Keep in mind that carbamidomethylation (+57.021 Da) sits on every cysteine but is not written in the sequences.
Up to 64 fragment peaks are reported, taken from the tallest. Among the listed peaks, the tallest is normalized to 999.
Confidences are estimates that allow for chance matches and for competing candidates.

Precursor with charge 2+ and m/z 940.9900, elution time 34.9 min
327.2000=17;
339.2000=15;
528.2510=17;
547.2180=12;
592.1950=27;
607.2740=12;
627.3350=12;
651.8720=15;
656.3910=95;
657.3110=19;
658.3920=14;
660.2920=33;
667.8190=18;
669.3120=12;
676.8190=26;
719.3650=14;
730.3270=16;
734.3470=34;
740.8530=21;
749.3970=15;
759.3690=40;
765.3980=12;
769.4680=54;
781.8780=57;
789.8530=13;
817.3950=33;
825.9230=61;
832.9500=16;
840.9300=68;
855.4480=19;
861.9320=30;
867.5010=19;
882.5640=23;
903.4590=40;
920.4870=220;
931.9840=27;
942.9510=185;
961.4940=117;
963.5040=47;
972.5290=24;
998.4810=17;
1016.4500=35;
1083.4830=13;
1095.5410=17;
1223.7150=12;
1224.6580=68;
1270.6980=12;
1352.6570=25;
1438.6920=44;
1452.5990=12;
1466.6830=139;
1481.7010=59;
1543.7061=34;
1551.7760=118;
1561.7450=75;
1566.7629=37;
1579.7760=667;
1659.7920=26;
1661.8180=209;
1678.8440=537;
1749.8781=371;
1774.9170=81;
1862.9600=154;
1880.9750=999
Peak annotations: precursor 1880.9750, b16 1579.7760, b17 1678.8440, b18 1749.8781, b10 920.4870, b17-17 1661.8180, b15 1466.6830, a16 1551.7760, y9 961.4940, b16-17^2+ 781.8780, a15 1438.6920, b10-17 903.4590, int(PGDYNL) 660.2920, precursor-18^2+ 931.9840, b14 1352.6570, b14-18^2+ 667.8190, int(NLV) 327.2000, b7 627.3350
Sequence: QVGVGSVHGVPGDYNLVAL
Confidence in the match: 0.90
Modified residues: none | Calculated mass: 1879.9792 Da | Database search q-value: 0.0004 | Source protein: Pyruvate decarboxylase (PDIGIT_LOCUS11556, A0A9W4UQC2) | Residues: 26-44 | Measured neutral mass: 1879.965 Da | Specificity: one end was not made by the enzyme | Stretches of unproven order: Q1-V7, H8-V10, P11-Y14

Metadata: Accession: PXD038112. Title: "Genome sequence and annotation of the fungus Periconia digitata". The sample is from Periconia digitata. Recorded for this sample: strain: Y3 (CNCM I-4278); material: mycelium. The digestion used trypsin. Measured on timsTOF Pro.